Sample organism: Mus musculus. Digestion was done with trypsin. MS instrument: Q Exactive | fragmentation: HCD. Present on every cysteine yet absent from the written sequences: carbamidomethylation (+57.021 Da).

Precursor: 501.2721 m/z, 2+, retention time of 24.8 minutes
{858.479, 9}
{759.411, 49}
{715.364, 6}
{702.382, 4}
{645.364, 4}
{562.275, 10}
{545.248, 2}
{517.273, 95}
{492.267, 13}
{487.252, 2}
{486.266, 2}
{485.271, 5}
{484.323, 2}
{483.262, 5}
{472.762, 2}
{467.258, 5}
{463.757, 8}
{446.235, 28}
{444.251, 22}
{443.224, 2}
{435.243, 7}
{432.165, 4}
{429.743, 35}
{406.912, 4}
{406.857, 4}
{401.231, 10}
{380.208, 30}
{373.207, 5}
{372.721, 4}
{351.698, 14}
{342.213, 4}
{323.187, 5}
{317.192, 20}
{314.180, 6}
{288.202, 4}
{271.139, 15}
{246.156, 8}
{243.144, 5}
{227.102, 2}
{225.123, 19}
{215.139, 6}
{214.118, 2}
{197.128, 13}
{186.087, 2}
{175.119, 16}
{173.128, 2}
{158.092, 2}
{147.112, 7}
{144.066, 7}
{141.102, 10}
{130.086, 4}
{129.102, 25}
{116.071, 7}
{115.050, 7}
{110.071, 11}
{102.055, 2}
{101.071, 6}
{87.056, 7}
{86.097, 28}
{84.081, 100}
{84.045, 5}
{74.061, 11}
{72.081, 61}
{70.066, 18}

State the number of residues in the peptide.
Number of residues: 8.

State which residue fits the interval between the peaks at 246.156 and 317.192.
The difference is 71.036, which corresponds to alanine (A), residue mass 71.037.

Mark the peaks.
imm(V) 72.081; imm(T) 74.061; imm(E-H2O) 84.045; imm(E) 102.055; a1 116.071; b1 144.066; y1-NH3 158.092; y1 175.119; a2 215.139; b2-H2O 225.123; y2 246.156; internal-K(gg)A 314.180; y3 317.192; internal-VK(gg) 342.213; y6²⁺ 380.208; y7²⁺ 429.743; internal-K(gg)AE 443.224; y4 446.235; b3-H2O 467.258; b3 485.271; parent-H2O²⁺ 492.267; y5 517.273; y6 759.411; y7 858.479

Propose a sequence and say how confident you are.
(ac)-TVK(gg)AEAAR [very high]